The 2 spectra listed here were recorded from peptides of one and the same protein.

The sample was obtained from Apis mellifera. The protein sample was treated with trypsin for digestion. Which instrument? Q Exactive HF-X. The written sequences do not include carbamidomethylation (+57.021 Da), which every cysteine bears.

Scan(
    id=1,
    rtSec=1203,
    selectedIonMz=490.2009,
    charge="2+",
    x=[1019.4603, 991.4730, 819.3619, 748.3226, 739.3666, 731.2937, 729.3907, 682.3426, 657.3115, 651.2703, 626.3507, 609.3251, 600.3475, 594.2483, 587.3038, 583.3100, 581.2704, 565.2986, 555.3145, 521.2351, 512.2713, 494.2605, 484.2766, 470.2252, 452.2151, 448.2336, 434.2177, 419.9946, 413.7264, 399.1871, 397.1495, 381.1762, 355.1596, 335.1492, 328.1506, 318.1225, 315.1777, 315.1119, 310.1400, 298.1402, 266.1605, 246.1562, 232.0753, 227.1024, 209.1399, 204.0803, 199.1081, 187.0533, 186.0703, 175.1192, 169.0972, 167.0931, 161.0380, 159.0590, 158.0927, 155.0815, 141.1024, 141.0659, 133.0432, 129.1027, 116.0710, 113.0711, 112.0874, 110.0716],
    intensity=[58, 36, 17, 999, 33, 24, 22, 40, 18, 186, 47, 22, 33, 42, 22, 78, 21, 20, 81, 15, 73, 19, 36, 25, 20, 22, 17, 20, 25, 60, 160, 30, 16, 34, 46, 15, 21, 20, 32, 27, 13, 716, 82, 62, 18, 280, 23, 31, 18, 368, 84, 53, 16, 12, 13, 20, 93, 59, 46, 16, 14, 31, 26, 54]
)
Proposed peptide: CAPGCVCR (prob. 99%)
Identified fragments:
| m/z | ion |
|---|---|
| 748.3226 | y6 |
| 175.1192 | y1 |
| 204.0803 | a2 |
| 651.2703 | y5 |
| 141.1024 | internal AP-CO |
| 169.0972 | internal AP |
| 232.0753 | b2 |
| 133.0432 | a1 |
| 594.2483 | y4 |
| 335.1492 | y2 |
| 112.0874 | R-NH3 immonium |
| 731.2937 | y6-NH3 |
| 155.0815 | internal PG |
| 315.1119 | internal PGC |
| 819.3619 | y7 |
| 434.2177 | y3 |
| 318.1225 | y2-NH3 |
| 158.0927 | y1-NH3 |

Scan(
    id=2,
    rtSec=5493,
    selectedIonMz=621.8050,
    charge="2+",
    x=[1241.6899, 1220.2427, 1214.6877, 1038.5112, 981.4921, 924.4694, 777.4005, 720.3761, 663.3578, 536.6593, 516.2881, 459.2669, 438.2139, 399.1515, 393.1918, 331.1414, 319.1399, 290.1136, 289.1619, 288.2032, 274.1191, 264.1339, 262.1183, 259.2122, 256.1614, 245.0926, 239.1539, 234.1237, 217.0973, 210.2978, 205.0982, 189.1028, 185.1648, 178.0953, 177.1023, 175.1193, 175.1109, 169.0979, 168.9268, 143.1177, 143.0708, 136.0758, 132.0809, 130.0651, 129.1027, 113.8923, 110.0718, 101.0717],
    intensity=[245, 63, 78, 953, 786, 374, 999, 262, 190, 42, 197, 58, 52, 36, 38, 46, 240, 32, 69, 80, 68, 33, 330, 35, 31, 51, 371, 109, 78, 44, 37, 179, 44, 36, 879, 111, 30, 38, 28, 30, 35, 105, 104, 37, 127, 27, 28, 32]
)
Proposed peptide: GFGGFGGFGGLGGR (prob. 99%)
Identified fragments:
| m/z | ion |
|---|---|
| 777.4005 | y9 |
| 1038.5112 | y12 |
| 177.1023 | a2 |
| 981.4921 | y11 |
| 924.4694 | y10 |
| 262.1183 | b3 |
| 720.3761 | y8 |
| 319.1399 | b4 |
| 516.2881 | y6 |
| 663.3578 | y7 |
| 175.1193 | y1 |
| 234.1237 | a3 |
| 289.1619 | y3 |
| 459.2669 | y5 |
| 205.0982 | b2 |

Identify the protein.
Allergen Api m 6.03 / Api m 6.04 (P83563).

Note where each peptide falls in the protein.
GFGGFGGFGGLGGR (21-34), CAPGCVCR (67-74).

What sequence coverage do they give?
That is 22 of 92 residues, so 24%.